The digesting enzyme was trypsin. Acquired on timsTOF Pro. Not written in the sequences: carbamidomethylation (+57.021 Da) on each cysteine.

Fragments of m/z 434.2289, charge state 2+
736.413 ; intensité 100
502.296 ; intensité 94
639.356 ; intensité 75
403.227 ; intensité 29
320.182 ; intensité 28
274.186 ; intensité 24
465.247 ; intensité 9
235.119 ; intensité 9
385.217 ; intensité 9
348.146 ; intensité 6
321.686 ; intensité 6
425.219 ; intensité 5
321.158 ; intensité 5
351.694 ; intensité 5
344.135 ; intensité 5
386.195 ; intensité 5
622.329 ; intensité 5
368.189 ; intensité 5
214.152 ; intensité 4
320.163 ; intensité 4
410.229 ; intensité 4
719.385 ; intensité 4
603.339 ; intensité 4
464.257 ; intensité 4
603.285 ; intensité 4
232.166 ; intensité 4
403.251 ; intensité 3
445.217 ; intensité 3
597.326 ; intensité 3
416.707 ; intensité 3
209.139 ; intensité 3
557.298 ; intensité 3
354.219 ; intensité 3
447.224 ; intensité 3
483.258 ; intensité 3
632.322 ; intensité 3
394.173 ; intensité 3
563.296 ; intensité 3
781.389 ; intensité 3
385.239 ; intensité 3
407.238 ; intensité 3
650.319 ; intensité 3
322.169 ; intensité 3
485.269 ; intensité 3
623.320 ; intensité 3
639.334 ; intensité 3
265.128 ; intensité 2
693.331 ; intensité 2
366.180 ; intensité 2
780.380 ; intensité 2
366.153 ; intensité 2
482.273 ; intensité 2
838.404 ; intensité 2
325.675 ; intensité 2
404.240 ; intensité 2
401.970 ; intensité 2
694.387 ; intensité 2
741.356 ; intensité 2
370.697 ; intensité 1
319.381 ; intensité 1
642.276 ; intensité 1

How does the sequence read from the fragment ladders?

Precursor at m/z 434.2289 and 2+, hence neutral mass 866.443 Da.

From a start of water plus a proton (19.018), the y ions read from the C-terminal end:
y2 274.186: +255.168 = a gap that may be R + V (this step gives no order)
y3 403.227: +129.041 = E
y4 502.296: +99.069 = V
y5 639.356: +137.060 = H
y6 736.413: +97.057 = P
Last y ion to whole peptide (MH+): 131.04 = M

For the b series, read from the N-terminus and start from a proton (1.007):
b ion 366.153: +365.146 = an open gap
b ion 693.331: +327.178 = an open gap
Mass difference, last b ion to MH+ minus H2O: 156.11 = R

Given the precursor mass, the b ion at 693.331 and the y ion at 274.186 break bonds that are 99.06 apart: V

The sequence assigned to this spectrum is MPHVEVR, and its computed mass is 866.443 Da.

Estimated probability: 99%
Ions assigned: y6 (736.413), y4 (502.296), y5 (639.356), y3 (403.227), y5^2+ (320.182), y2 (274.186), HVEV internal (465.247), PH internal (235.119), y3-H2O (385.217), b3-H2O (348.146), precursor-H2O^2+ (425.219), y5-NH3 (622.329), y6-NH3 (719.385), b4-H2O (447.224), y4-NH3 (485.269), b6 (693.331), b3 (366.153)